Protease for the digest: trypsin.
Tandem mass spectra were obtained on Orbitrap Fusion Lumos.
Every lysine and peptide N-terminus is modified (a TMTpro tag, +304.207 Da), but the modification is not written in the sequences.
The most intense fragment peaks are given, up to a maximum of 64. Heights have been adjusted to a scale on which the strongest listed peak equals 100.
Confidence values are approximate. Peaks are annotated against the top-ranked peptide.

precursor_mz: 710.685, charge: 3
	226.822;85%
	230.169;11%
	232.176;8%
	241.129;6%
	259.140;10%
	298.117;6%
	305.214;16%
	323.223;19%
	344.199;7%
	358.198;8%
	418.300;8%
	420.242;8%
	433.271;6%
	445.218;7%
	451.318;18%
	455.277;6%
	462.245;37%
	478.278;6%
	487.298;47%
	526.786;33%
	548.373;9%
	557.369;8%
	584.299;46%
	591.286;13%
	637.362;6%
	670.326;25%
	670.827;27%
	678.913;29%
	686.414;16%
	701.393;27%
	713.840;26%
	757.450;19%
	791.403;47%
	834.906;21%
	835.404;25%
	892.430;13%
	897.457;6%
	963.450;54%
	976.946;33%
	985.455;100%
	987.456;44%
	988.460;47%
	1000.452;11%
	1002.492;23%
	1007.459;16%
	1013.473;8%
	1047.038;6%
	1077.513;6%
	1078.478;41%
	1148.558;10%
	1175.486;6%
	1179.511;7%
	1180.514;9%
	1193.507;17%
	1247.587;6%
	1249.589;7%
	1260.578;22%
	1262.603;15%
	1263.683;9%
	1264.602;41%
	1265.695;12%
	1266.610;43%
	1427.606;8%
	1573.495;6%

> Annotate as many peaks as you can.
{"462.245": "y3", "591.286": "y4", "791.403": "y6", "963.450": "y8", "1078.478": "y9", "1193.507": "y10", "1427.606": "y12", "418.300": "b1", "526.786": "b6++", "584.299": "b7++", "670.326": "b9++", "713.840": "b10++", "834.906": "b12++", "259.140": "y2-NH3", "445.218": "y3-NH3", "1175.486": "y10-H2O", "557.369": "b2-NH3", "686.414": "b3-NH3", "757.450": "b4-NH3", "305.214": "intact tag", "670.827": "b9++ isotope", "835.404": "b12++ isotope"}

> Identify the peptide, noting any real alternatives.
LREAYDN(+0.98)GDSIEWTR, probability 99%

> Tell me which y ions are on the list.
y3, y4, y6, y8, y9, y10 and y12.

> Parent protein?
Cytochrome c3 (Bd1607, Q6MMM0), residues 101 to 115.